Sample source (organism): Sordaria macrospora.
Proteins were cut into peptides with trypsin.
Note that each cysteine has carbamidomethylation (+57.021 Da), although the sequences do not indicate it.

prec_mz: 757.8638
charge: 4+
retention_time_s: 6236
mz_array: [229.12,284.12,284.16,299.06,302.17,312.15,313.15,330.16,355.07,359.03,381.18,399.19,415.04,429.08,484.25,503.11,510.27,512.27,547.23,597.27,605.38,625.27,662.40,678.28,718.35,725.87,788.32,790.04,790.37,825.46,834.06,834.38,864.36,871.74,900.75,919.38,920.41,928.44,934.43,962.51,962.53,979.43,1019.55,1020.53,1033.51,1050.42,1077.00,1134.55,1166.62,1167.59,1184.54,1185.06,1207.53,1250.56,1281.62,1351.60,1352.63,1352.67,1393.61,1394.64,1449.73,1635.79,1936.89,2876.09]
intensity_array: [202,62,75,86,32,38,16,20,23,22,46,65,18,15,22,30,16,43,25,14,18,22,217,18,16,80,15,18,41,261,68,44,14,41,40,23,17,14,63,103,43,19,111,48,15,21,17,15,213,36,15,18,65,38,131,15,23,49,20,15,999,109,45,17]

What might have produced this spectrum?
DLTSLMTDSKDWWPADFGHYGGLFIR - very strong, 99%

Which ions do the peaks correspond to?
229.12 b2 | 284.12 int PAD | 302.17 a3 | 312.15 b3-H2O | 330.16 b3 | 399.19 b4-H2O | 510.27 y9 2+ | 512.27 b5-H2O | 605.38 y5 | 625.27 int PADFGH | 662.40 y6 | 790.04 y20 3+ | 790.37 b13 2+ | 825.46 y7 | 962.53 y8 | 1019.55 y9 | 1166.62 y10 | 1184.54 y20 2+ | 1207.53 b11 | 1281.62 y11 | 1352.67 y12 | 1393.61 b12 | 1449.73 y13 | 1635.79 y14 | 1936.89 y16

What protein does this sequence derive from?
Catalase-peroxidase (katG, A0A8S8ZXI8), residues 62 to 87.

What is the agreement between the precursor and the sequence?
With a calculated m/z of 757.8629, the error comes to +1.2 ppm.